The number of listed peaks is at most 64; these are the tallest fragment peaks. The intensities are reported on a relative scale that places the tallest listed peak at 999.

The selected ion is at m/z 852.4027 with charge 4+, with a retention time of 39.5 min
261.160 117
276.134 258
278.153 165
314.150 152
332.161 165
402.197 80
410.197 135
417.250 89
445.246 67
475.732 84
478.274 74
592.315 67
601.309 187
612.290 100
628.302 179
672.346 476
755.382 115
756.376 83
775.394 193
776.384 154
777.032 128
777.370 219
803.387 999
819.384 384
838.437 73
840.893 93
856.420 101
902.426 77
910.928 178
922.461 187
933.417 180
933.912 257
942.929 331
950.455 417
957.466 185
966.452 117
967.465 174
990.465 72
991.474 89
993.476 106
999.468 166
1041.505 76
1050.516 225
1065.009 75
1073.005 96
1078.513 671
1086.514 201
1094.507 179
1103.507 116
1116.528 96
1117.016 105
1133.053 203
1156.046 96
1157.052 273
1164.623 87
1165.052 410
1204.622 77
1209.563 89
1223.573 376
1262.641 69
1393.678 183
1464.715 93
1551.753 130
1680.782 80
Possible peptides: {"FRAPEAMFQPSFLGM(ox)ESAGIHETTYNSIMK": "99%"}
Chemical formula: C151H228N38O46S3
Monoisotopic mass: 3405.5832 Da
Precursor error: -0.4 ppm
Share of listed intensity explained: 77%
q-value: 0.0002
Observed mass: 3405.582 Da
Order taken from the database: F1-E5, G14-M15, G19-I20, S27-I28, M29-K30
Peak identities: 261.160 = FL internal; 276.134 = FQ internal; 278.153 = y2+; 314.150 = PSF-H2O internal; 332.161 = PSF internal; 402.197 = b7++; 445.246 = PSFL internal; 475.732 = b8++; 478.274 = y4+; 592.315 = y5+; 601.309 = b5+; 612.290 = y10++; 672.346 = b6+; 755.382 = y6+; 775.394 = a7+; 776.384 = y14++; 777.032 = y21+++; 777.370 = y21+++ 13C; 803.387 = b7+; 840.893 = y15++; 856.420 = y7+; 910.928 = y17-CH4SO++; 922.461 = a8+; 933.912 = y17-H2O++; 942.929 = y17++; 950.455 = b8+; 957.466 = y8+; 967.465 = y18-CH4SO++; 990.465 = y18-H2O++; 999.468 = y18++; 1050.516 = a9+; 1073.005 = y19++; 1078.513 = b9+; 1086.514 = y9+; 1116.528 = y20++; 1133.053 = y21-CH4SO++; 1156.046 = y21-H2O++; 1165.052 = y21++; 1223.573 = y10+; 1393.678 = y12+; 1464.715 = y13+; 1551.753 = y14+; 1680.782 = y15+

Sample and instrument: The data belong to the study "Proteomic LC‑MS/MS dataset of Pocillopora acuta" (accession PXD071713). Species of origin: Pocillopora acuta. Conditions of this sample: material: whole larvae (pool of 10); time: stage 4 settler. Enzyme used for proteolysis: trypsin. How were the spectra acquired? On Q Exactive HF, using HCD.